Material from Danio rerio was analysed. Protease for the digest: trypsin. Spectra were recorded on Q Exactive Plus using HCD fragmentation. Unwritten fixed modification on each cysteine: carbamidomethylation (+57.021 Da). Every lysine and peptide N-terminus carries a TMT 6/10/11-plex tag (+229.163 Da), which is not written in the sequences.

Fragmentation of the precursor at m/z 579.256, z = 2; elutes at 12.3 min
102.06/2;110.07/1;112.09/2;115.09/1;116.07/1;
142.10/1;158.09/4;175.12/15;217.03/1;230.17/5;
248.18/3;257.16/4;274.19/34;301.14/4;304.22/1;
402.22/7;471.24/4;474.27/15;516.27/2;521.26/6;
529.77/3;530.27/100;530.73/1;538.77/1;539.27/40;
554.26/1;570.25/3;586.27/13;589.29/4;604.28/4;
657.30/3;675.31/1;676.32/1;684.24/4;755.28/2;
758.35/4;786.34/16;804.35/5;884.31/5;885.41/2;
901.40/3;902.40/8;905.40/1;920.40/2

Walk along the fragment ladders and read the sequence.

The 2+ precursor ion, m/z 579.256, has neutral mass 1156.497 Da.

y series | from C-terminus | start H2O + H+ (19.018):
y1 175.12: +156.10 = R
y2 274.19: +99.07 = V
y4 474.27: +200.08 = a mass that would fit A + E
y5 589.29: +115.02 = D
Step from the last y ion to MH+: 568.21 = a gap, not read here

With a proton (1.007) as the starting point, the b ladder from the N-terminus reads:
b2 402.22: +401.21 = a mass that would fit D + G, after taking off the terminal +229.16
b ion 684.24: +282.02 = a gap, not read here
b ion 755.28: +71.04 = A
b ion 884.31: +129.03 = E
Going from the last b ion to the whole peptide (MH+ minus water): 255.18 = a mass that would fit R + V

Given the precursor mass, the b ion at 402.22 and the y ion at 589.29 break bonds that are 167.00 apart: S(+79.97)

Putting the steps together: <401.21>S(+79.97)DAEVR. This is not a full sequence.

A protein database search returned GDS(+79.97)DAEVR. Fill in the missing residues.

- (+229.16)-GD: calculated 401.211, observed 401.21
Whole peptide: calculated 1156.496 Da, measured 1156.497.

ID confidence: near certain
Matched peaks: 102.06 Imm-E | 112.09 Imm-R-NH3 | 158.09 y1-NH3 | 175.12 y1 | 230.17 whole tag | 257.16 y2-NH3 | 274.19 y2 | 402.22 b2 | 471.24 b3-H3PO4 | 474.27 y4 | 530.27 precursor-H3PO4++ | 570.25 precursor-H2O++ | 586.27 b4-H3PO4 | 589.29 y5 | 657.30 b5-H3PO4 | 684.24 b4 | 755.28 b5 | 786.34 b6-H3PO4 | 884.31 b6 | 885.41 b7-H3PO4